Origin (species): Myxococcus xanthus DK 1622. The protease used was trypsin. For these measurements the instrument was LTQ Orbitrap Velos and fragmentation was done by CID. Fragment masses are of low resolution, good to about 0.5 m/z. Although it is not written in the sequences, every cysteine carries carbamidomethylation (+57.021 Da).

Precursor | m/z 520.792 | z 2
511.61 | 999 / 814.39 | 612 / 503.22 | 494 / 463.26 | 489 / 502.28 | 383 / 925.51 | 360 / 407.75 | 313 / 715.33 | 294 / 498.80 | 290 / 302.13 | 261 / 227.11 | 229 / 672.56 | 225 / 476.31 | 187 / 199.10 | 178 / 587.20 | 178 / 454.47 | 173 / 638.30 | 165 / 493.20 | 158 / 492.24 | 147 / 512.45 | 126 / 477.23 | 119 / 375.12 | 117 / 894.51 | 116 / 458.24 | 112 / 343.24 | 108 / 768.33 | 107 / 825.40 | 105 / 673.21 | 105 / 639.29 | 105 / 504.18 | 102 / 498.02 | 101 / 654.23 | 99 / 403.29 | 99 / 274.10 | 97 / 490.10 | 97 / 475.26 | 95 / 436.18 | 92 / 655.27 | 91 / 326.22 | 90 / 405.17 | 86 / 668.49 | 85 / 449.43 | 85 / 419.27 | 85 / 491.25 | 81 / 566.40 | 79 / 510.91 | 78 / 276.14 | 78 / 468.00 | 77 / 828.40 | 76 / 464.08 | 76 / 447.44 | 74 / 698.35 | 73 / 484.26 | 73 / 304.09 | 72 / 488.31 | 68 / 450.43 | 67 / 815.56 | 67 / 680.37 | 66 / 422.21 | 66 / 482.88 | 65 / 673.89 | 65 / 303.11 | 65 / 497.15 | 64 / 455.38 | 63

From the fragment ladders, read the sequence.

The precursor ion (m/z 520.792, charge 2+) has a neutral mass of 1039.569 Da.

y series | from C-terminus | start H2O + H+ (19.018):
y? 343.24: +324.22 = residues not identified by this step
y? 458.24: +115.00 = D
y? 587.20: +128.96 = E
y? 715.33: +128.13 = K/Q
y? 814.39: +99.06 = V
Difference between MH+ and the last y ion: 226.19 = a gap that fits E + P, or L/I + L/I (order open)

b series, read from the N-terminus, beginning at a proton (1.007):
b2 227.11: +226.10 = a gap that fits E + P, or L/I + L/I (order open)
b3 326.22: +99.11 = V
b? 925.51: +599.29 = residues not identified by this step
Mass difference, last b ion to MH+ minus H2O: 97.06 = P

b 925.51 plus y 343.24 differs from the neutral mass plus two protons by 227.17 = a gap that fits A + R, or K/Q + V, or L/I + N (order open)

Putting the steps together: <226.10>V(K/Q)ED<227.17>P. This is not a full sequence.

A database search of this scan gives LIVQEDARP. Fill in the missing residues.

226.10: LI, 226.168 by calculation
227.17: AR, 227.138 by calculation
Its calculated mass is 1039.566 Da, and the precursor gives 1039.569.

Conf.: secure, 99%
Fragment matches: 199.10: a2, 227.11: b2, 326.22: b3, 343.24: y3, 407.75: y7^2, 458.24: y4, 463.26: b8^2, 511.61: parent-H2O^2, 566.40: b5-NH3, 587.20: y5, 680.37: b6-H2O, 715.33: y6, 814.39: y7, 815.56: y7 isotope, 925.51: b8